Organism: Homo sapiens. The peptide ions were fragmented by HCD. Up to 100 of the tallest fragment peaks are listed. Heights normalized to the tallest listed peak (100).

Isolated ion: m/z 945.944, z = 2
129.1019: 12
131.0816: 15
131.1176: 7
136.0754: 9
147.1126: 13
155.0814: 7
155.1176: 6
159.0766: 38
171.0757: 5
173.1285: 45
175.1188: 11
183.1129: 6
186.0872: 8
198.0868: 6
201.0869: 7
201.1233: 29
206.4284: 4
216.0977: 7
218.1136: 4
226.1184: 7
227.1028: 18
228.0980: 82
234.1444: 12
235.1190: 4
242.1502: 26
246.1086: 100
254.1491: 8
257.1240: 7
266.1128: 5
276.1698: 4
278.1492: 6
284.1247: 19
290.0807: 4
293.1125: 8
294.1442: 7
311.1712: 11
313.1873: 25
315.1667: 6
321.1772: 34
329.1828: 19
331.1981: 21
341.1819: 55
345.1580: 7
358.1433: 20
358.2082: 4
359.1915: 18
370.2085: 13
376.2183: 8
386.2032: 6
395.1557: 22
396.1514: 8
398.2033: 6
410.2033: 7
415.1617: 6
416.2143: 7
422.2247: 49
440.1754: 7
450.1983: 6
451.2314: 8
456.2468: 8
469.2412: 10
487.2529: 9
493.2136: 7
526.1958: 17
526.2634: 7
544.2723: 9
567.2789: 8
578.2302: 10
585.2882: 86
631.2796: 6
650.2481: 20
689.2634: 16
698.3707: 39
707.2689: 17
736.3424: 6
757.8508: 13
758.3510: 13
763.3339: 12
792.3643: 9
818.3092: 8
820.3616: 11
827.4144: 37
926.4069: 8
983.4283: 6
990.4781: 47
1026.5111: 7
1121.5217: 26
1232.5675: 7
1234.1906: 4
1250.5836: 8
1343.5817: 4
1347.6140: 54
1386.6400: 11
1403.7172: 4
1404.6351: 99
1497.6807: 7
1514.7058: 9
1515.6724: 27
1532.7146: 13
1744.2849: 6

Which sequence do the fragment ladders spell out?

Neutral mass 1889.873 Da (precursor m/z 945.944, 2+).

Starting from water plus a proton (19.018), the y series reads from the C-terminus:
y1 147.1126: +128.0948 = K
y2 234.1444: +87.0318 = S
y3 321.1772: +87.0328 = S
y4 422.2247: +101.0475 = T
y5 585.2882: +163.0635 = Y
y6 698.3707: +113.0825 = L/I
y7 827.4144: +129.0437 = E
y8 990.4781: +163.0637 = Y
y9 1121.5217: +131.0436 = M
y11 1347.6140: +226.0923 = a gap that fits E + P (order open)
y12 1404.6351: +57.0211 = G
Gap between the last y ion and the whole peptide (MH+): 486.25 = a gap (residues unknown)

From the N-terminus, the b series, with one proton (1.007) as its origin:
b2 159.0766: +158.0693 = a gap that fits A + S, or G + T (order open)
b3 246.1086: +87.0320 = S
b4 359.1915: +113.0829 = L/I
b5 487.2529: +128.0614 = Q
b6 544.2723: +57.0194 = G

The steps fix [158.0693]SLQG[226.0923]MYELYTSSK, where a mass stands for residues that they leave open. L stands for leucine or isoleucine, which have the same mass.

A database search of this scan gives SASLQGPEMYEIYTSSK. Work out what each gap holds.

158.0693 = SA (calculated 158.069)
226.0923 = PE (calculated 226.095)
Whole peptide: calculated 1889.872 Da, measured 1889.873.

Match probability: 0.99
What each peak is: 147.1126 -> y1, 234.1444 -> y2, 321.1772 -> y3, 422.2247 -> y4, 585.2882 -> y5, 698.3707 -> y6, 827.4144 -> y7, 990.4781 -> y8, 1121.5217 -> y9, 1347.6140 -> y11, 1404.6351 -> y12, 159.0766 -> b2, 246.1086 -> b3, 359.1915 -> b4, 487.2529 -> b5, 544.2723 -> b6, 129.1019 -> y1-H2O, 567.2789 -> y5-H2O, 1515.6724 -> y13-NH3, 757.8508 -> y13-H2O++, 228.0980 -> b3-H2O, 341.1819 -> b4-H2O, 469.2412 -> b5-H2O, 526.2634 -> b6-H2O, 131.0816 -> a2, 218.1136 -> a3, 331.1981 -> a4, 155.0814 -> int(GP), 173.1285 -> int(SL-CO), 183.1129 -> int(SL-H2O), 186.0872 -> int(QG), 201.1233 -> int(SL), 227.1028 -> int(PE), 242.1502 -> int(LQ), 266.1128 -> int(GPE-H2O), 284.1247 -> int(GPE), 293.1125 -> int(YE), 311.1712 -> int(SLQ-H2O), 329.1828 -> int(SLQ), 358.1433 -> int(PEM), 386.2032 -> int(SLQG), 415.1617 -> int(GPEM), 650.2481 -> int(PEMYE), 763.3339 -> int(PEMYEI), 136.0754 -> Y immonium, 758.3510 -> y13-H2O++ iso1